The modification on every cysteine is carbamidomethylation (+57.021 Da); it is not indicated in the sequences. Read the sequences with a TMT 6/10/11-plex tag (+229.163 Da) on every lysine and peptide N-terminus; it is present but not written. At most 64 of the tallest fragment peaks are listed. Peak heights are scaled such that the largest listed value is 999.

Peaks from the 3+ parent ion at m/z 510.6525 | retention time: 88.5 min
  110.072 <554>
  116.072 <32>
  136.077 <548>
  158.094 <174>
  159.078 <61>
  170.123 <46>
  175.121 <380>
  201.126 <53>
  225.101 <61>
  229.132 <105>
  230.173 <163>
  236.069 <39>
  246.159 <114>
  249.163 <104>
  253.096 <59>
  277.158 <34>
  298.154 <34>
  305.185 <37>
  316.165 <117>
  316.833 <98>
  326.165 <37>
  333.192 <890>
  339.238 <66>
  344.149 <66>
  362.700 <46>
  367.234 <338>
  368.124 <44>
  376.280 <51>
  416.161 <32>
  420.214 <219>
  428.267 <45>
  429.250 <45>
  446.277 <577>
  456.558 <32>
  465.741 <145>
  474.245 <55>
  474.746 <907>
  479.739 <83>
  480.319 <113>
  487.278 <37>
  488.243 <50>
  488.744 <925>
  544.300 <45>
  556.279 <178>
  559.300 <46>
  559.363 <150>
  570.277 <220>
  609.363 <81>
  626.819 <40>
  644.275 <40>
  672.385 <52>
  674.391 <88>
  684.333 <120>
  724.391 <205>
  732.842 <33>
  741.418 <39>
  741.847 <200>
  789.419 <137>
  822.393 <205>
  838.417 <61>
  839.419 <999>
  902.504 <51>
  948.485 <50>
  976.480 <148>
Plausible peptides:
* PSEKAILSAR [likely]
Measured neutral mass: 1528.936 Da
Fragment matches:
175.121: y1
246.159: y2
333.192: y3
446.277: y4
559.363: y5
158.094: y1-NH3
229.132: y2-NH3
316.165: y3-NH3
428.267: y4-H2O
429.250: y4-NH3
230.173: cleaved tag

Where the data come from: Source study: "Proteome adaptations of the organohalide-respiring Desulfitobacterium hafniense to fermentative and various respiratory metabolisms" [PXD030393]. The analysed material came from Desulfitobacterium hafniense DCB-2. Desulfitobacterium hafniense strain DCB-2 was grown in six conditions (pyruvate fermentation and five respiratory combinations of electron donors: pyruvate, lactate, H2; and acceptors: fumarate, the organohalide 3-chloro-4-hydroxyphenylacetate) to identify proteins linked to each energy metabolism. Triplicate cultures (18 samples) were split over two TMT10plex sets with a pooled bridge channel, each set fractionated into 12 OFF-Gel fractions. Recorded for this sample: strain: DCB-2; material: cells; extract: OFF-Gel peptide fraction; fraction: 01. The proteins were cleaved with trypsin. The measurements used Orbitrap Fusion Lumos as the mass spectrometer and HCD for fragmentation.